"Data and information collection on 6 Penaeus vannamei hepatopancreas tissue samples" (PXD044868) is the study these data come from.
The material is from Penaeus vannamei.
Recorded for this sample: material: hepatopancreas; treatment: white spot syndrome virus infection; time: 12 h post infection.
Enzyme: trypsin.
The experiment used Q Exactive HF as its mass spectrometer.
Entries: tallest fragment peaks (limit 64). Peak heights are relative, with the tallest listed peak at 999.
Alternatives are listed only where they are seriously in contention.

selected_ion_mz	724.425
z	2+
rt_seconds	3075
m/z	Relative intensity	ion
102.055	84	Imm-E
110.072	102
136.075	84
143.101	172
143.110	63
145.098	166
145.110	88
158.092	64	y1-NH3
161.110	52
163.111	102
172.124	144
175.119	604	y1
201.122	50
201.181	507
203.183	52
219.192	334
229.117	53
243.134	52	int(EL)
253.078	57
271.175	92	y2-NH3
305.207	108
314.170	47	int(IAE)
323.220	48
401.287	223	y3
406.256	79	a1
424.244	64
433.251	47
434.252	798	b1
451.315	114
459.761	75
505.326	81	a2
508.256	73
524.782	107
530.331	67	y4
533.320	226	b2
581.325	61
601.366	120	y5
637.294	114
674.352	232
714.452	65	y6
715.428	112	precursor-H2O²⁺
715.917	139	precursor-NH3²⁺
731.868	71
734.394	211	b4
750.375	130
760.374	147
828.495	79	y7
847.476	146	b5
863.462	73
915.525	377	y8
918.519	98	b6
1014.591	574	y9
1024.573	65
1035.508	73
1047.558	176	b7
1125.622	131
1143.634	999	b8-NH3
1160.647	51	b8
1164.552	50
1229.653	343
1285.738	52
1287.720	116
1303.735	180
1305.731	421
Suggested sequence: [+304.2054]-EVSNIAELLR
Match confidence: 99%
Alternatives: none in contention
PTMs: an iTRAQ 8-plex tag on the N-terminus
Chemical formula: C56[13C]7H110N17[15N]O20
Calculated monoisotopic mass: 1446.8349 Da
Share of listed intensity explained: 53%
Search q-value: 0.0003
Source protein: Myosin-IA (C7M84_000161, A0A423TXC1)
Location: 451-460
Species: Penaeus vannamei
Measured neutral mass: 1446.835 Da
Order not shown by the fragments: none